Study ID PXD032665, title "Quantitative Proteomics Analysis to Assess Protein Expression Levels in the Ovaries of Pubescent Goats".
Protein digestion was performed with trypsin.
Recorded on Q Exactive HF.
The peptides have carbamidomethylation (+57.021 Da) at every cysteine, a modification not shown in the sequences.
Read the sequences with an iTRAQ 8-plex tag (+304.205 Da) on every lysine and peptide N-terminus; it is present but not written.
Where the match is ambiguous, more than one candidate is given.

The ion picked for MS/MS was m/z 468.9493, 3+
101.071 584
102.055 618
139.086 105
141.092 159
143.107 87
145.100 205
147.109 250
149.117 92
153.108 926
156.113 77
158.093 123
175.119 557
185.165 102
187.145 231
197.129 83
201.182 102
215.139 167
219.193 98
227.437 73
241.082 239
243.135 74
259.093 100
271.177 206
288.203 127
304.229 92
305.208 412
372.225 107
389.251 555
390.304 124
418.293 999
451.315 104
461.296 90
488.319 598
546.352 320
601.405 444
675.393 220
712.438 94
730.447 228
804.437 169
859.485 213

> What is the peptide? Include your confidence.
IQEELVTLR 99%

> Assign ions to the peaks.
mz,ion
175.119,y1 +R
288.203,y2 +L
389.251,y3 +T
488.319,y4 +V
601.405,y5 +L
730.447,y6 +E
859.485,y7 +E
418.293,b1 +I
546.352,b2 +Q
675.393,b3 +E
804.437,b4 +E
158.093,y1-NH3
271.177,y2-NH3
372.225,y3-NH3
712.438,y6-H2O
390.304,a1
187.145,int(TL-CO)
197.129,int(TL-H2O)
215.139,int(TL)
241.082,int(EE-H2O)
243.135,int(EL)
259.093,int(EE)
101.071,immonium Q
102.055,immonium E

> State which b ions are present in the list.
b1, b2, b3 and b4.

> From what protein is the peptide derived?
SUN domain-containing protein (A0A8C2SH25), residues 436 to 444; number of other genes with the same peptide: 2.

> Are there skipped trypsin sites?
No missed cleavages.